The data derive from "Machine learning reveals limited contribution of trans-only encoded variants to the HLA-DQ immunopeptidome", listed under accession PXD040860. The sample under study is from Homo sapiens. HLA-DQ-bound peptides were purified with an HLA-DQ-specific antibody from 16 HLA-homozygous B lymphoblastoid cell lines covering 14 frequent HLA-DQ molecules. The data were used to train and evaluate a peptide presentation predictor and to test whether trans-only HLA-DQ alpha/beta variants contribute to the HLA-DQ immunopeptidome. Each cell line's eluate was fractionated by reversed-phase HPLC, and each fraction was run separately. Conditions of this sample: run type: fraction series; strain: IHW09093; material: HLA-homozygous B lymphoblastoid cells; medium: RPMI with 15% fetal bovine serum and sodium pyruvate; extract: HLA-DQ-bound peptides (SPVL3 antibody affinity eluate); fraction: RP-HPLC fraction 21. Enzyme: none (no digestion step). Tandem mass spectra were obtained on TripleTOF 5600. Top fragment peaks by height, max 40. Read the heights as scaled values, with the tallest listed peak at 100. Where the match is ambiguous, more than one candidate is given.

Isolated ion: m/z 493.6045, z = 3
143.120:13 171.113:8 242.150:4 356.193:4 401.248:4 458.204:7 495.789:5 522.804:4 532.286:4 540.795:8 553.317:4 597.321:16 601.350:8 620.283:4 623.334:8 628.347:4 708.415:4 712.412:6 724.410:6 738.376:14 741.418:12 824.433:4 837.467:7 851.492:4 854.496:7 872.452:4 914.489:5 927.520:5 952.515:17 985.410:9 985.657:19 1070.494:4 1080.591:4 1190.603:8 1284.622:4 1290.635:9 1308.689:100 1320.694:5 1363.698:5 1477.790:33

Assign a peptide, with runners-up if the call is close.
GIDLQTIHSRELP
Estimated confidence: 99%

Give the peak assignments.
601.350  y5
738.376  y6
851.492  y7
952.515  y8
1080.591  y9
540.795  y9^2+
597.321  y10^2+
1308.689  y11
171.113  b2
628.347  b6
741.418  b7
1363.698  b12
532.286  y9-NH3^2+
1290.635  y11-H2O
724.410  b7-NH3
143.120  a2
242.150  int. LQ

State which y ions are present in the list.
y5, y6, y7, y8, y9, y10 and y11.

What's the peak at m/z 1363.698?
That's b12 at m/z 1363.698, in other words the first 12 residues (GIDLQTIHSREL), charge 1+.

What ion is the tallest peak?
mz=1308.689; ion=y11; description=the last 11 residues (DLQTIHSRELP), charge 1+